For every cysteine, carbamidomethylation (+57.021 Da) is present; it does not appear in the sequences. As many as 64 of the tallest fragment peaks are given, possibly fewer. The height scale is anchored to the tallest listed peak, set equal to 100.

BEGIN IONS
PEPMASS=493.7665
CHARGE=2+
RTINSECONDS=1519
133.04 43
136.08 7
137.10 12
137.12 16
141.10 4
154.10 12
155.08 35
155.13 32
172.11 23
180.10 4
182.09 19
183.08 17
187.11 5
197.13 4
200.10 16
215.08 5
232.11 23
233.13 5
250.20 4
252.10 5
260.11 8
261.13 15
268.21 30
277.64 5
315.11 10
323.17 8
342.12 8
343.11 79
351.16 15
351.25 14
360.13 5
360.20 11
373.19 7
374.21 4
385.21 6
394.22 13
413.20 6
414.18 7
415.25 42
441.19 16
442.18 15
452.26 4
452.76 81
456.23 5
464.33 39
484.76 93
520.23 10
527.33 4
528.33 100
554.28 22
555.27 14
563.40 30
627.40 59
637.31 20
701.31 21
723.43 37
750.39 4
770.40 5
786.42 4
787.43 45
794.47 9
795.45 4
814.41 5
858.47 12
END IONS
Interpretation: QACVLM[+15.9949]IK[+8.0142] (secure, 99%)
Modifications: oxidation on M6 and a heavy SILAC label on K8
Monoisotopic mass: 985.5180 Da
From protein: Myosin-9 (MYH9, P35579)
Observed mass: 985.518 Da
Residues whose order the peaks leave open: none
Peak identities: 155.13 (y1) | 268.21 (y2) | 415.25 (y3) | 528.33 (y4) | 627.40 (y5) | 787.43 (y6) | 394.22 (y6^2) | 858.47 (y7) | 200.10 (b2) | 360.13 (b3) | 137.12 (y1-H2O) | 250.20 (y2-H2O) | 351.25 (y3-CH4SO) | 464.33 (y4-CH4SO) | 563.40 (y5-CH4SO) | 723.43 (y6-CH4SO) | 770.40 (y6-NH3) | 794.47 (y7-CH4SO) | 182.09 (b2-H2O) | 183.08 (b2-NH3) | 342.12 (b3-H2O) | 343.11 (b3-NH3) | 441.19 (b4-H2O) | 442.18 (b4-NH3) | 554.28 (b5-H2O) | 701.31 (b6-H2O) | 172.11 (a2) | 484.76 (parent-H2O^2) | 232.11 (int CV-CO) | 233.13 (int LM[+15.9949]-CO) | 260.11 (int CV) | 261.13 (int LM[+15.9949]) | 360.20 (int VLM[+15.9949]) | 373.19 (int CVL) | 374.21 (int LM[+15.9949]I) | 520.23 (int CVLM[+15.9949]) | 133.04 (imm. C(cam))

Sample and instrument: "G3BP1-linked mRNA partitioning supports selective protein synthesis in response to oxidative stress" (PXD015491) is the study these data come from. The specimen is from Homo sapiens. Conditions of this sample: strain: PC-3; material: cells; extract: streptavidin pull-down of APEX-biotinylated proteins; silac mix: light empty-vector APEX control and heavy APEX-G3BP1. The proteins were cleaved with trypsin. Mass spectrometer: Orbitrap Fusion Lumos. Fragmentation method: HCD.